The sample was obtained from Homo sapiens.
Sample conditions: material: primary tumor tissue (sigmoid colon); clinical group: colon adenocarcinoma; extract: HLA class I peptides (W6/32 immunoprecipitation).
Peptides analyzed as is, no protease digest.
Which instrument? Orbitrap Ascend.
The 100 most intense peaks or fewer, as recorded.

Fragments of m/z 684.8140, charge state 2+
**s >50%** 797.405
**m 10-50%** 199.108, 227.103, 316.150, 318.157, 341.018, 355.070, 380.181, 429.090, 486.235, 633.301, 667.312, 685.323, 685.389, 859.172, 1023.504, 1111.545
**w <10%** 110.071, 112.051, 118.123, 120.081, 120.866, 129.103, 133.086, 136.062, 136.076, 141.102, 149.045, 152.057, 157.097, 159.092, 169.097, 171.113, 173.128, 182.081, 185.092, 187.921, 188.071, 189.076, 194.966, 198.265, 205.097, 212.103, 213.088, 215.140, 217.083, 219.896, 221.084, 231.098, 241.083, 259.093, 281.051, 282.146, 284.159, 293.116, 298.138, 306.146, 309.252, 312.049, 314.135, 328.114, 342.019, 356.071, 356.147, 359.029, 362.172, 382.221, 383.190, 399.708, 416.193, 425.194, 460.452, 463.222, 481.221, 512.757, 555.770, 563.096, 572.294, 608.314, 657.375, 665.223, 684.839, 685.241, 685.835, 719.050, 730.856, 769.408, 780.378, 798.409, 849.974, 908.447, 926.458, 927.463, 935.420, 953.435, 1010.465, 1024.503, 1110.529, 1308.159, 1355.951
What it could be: {"EESPEPQRPNW": "near certain, 99%"}
Modified residues: none
Chemical formula: C59H85N17O21
Calculated mass: 1367.6106 Da
Precursor mass error: +2.1 ppm
Matched intensity: 31%
Cleavages seen: 6 of 10
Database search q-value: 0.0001
Precursor neutral mass: 1367.613 Da
Residues the ladder does not order: P4-E5, P6-Q7, P9-N10
Annotated peaks:
159.092 imm(W)
205.097 y1
231.098 a2
241.083 b2-H2O
259.093 b2
314.135 int ESP
328.114 b3-H2O
382.221 int PQR
416.193 y3
555.770 y9++
572.294 y4
608.314 int PEPQR
780.378 y6-NH3
797.405 y6
798.409 y6 13C
935.420 b8-H2O
953.435 b8
1023.504 y8
1024.503 y8 13C
1110.529 y9